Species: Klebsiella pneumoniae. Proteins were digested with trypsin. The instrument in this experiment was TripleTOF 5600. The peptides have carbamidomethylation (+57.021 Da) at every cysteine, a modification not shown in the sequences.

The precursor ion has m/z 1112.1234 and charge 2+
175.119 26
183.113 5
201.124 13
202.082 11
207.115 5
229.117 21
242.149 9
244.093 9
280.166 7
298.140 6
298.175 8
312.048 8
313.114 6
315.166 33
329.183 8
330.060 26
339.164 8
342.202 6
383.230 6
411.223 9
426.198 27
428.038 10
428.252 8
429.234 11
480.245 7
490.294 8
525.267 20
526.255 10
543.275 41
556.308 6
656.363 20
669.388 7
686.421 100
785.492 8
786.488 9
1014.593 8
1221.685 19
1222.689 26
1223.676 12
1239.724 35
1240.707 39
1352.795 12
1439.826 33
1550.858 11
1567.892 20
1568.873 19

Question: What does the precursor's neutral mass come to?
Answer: The neutral mass is 2222.232 Da, from (m/z − 1.00728) × 2.

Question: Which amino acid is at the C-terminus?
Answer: Arginine, written R.

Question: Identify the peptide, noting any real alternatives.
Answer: IDISNLQSLQPGATVPVTLTR
Chance of being right: 99%
Other possibilities: n/a

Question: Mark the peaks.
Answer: 175.119 -> y1 +R, 490.294 -> y4 +TLT, 686.421 -> y6 +PV, 785.492 -> y7 +V, 1014.593 -> y10 +GAT, 1239.724 -> y12 +QP, 1352.795 -> y13 +L, 1439.826 -> y14 +S, 1567.892 -> y15 +Q, 229.117 -> b2 +ID, 342.202 -> b3 +I, 429.234 -> b4 +S, 543.275 -> b5 +N, 656.363 -> b6 +L, 669.388 -> y6-NH3, 1221.685 -> y12-H2O, 1222.689 -> y12-NH3, 1550.858 -> y15-NH3, 411.223 -> b4-H2O, 525.267 -> b5-H2O, 526.255 -> b5-NH3, 201.124 -> a2, 202.082 -> internal SN, 242.149 -> internal LQ, 280.166 -> internal TVP-H2O, 298.175 -> internal TVP, 315.166 -> internal ISN, 329.183 -> internal LQS, 428.252 -> internal ISNL

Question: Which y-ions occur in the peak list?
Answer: y1, y4, y6, y7, y10, y12, y13, y14 and y15.

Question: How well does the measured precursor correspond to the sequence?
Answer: The calculated m/z comes out at 1112.1208, for an error of +2.3 ppm.